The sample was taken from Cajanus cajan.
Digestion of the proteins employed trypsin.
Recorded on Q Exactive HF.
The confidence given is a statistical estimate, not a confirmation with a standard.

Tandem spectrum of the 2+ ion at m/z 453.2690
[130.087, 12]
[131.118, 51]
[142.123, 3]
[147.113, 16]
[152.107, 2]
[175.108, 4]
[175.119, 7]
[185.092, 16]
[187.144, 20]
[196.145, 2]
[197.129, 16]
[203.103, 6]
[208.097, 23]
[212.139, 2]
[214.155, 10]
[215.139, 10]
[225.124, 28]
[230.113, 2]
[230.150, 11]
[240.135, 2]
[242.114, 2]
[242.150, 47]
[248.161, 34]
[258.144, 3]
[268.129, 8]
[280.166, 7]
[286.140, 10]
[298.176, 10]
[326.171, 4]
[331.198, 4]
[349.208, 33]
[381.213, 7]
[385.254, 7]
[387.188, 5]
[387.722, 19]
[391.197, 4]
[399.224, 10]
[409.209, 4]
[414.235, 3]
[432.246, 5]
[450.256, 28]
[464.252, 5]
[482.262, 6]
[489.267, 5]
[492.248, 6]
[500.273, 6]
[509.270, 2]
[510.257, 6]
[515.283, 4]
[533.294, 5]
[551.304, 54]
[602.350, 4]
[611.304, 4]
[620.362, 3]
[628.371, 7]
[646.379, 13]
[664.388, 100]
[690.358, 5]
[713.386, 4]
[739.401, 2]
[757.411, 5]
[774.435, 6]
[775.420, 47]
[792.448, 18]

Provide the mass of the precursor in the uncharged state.
With 1.00728 as the proton mass, (m/z − 1.00728) × 2 = 904.523 Da.

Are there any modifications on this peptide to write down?
No, none.

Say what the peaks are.
y1 at 147.113 | y2 at 248.161 | y3 at 349.208 | y4 at 450.256 | y5 at 551.304 | y6 at 664.388 | y7 at 792.448 | b2 at 242.150 | y1-NH3 at 130.087 | y2-H2O at 230.150 | y3-H2O at 331.198 | y4-H2O at 432.246 | y5-H2O at 533.294 | y6-H2O at 646.379 | y7-H2O at 774.435 | y7-NH3 at 775.420 | y7-H2O(2+) at 387.722 | b2-NH3 at 225.124 | a2 at 214.155 | internal TT-CO at 175.108 | internal TT-H2O at 185.092 | internal LT-CO at 187.144 | internal LT-H2O at 197.129 | internal TT at 203.103 | internal LT at 215.139

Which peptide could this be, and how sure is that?
LQLTTTTK (99%)

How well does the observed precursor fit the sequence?
Error in ppm: +0.6 (calculated m/z 453.2687).

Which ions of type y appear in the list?
y1, y2, y3, y4, y5, y6 and y7.